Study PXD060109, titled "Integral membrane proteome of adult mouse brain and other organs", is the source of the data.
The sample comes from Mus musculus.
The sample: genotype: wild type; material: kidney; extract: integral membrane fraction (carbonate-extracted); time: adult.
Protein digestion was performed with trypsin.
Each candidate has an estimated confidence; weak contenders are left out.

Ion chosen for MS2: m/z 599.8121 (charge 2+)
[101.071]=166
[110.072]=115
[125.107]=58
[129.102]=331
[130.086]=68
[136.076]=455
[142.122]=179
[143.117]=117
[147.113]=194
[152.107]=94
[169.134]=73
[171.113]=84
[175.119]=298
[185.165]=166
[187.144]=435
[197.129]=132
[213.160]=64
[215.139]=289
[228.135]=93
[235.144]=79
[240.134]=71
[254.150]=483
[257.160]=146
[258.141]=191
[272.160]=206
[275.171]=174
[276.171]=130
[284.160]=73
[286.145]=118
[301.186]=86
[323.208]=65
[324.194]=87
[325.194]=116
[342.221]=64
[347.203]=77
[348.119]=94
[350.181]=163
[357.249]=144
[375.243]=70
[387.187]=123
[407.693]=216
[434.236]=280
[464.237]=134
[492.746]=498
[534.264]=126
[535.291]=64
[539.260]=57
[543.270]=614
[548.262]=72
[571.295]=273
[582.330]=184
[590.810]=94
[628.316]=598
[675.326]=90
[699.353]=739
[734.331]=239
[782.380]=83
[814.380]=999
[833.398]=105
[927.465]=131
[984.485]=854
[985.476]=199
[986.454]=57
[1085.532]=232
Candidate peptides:
* LTGLDAGHSATR, 0.99
Mods: none | Precursor mass error: -0.5 ppm | Bonds covered: 10 of 11 | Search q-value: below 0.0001 | Protein: Sulfate anion transporter 1 (Slc26a1, P58735) | Location: 566-577 | Species: Mus musculus | Order taken from the database: A10-T11
Explained peaks:
175.119 → y1
347.203 → y3
434.236 → y4
571.295 → y5
628.316 → y6
699.353 → y7
350.181 → y7^2
814.380 → y8
407.693 → y8^2
927.465 → y9
464.237 → y9^2
984.485 → y10
492.746 → y10^2
1085.532 → y11
543.270 → y11^2
215.139 → b2
272.160 → b3
534.264 → y11-H2O^2
197.129 → b2-H2O
254.150 → b3-H2O
187.144 → a2
590.810 → parent-H2O^2
143.117 → int(GL-CO)
171.113 → int(GL)
387.187 → int(TGLD)
110.072 → imm(H)